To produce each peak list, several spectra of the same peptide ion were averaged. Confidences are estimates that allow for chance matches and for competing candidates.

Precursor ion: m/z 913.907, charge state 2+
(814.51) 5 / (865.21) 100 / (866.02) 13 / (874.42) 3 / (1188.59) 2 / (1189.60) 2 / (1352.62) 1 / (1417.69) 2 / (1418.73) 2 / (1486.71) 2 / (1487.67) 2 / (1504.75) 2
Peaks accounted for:
ion	m/z
y7	814.51
y10	1188.59
y12	1417.69
b11	1352.62
y13-H3PO4	1486.71
parent-H3PO4++	865.21
y10 M+1	1189.60
y12 M+1	1418.73
y13-H3PO4 M+1	1487.67
Top candidate: NKS(+79.97)NDFNISHDNITK (probable)
Modifications: phosphorylation on S3 | Formula: C73H116N23O30P | Calculated mass: 1825.7996 Da | Intensity explained: 87% | Cleavages seen: 4 of 14 | Order taken from the database: N1-S3, N4-D5, F6-I8, S9-D11, N12-K15

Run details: The sample derives from Plasmodium falciparum. Ions fragmented via CID. Fragment masses are of low resolution, good to about 0.5 m/z.